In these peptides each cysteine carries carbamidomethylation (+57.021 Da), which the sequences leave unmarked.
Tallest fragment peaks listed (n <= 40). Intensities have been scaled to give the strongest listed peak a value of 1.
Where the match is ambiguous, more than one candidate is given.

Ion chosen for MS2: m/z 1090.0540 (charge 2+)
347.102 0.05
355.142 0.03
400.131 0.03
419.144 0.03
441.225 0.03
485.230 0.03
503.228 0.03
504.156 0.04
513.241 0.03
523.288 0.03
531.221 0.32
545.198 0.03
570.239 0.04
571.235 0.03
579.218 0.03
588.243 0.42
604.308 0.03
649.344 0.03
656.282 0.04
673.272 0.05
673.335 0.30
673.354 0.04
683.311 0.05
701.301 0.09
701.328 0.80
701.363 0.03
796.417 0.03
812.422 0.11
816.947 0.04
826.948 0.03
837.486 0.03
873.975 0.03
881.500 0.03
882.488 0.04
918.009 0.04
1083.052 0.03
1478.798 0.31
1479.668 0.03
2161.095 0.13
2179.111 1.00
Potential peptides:
  N[Deamidated]CAALGIPAGTNIIYTSSVAGK | 85%
  anything else | 15%
Elemental formula: C94H155N25O32S
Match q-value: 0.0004
Protein: TonB-dependent outer membrane receptor ChvT (chvT, A0A0H3CCA6)
Order not shown by the fragments: N1-A3, P8-I14, T16-K22
Peak assignments:
b3: 347.102
b4-H2O: 400.131
a5: 503.228
b5: 531.221
b6-H2O: 570.239
b6: 588.243
y7: 649.344
a7: 673.335
b7-H2O: 683.311
b7: 701.328
y8: 812.422
y18++: 881.500
y15: 1478.798
parent: 2179.111

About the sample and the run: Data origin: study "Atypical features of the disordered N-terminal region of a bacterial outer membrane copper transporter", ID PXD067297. organism=Caulobacter vibrioides NA1000. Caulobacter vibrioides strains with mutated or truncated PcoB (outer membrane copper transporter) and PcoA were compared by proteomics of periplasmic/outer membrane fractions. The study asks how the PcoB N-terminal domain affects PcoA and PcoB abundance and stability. Experimental condition: strain: NA1000; medium: PYE. The proteins were cleaved with trypsin. MS used: timsTOF Pro.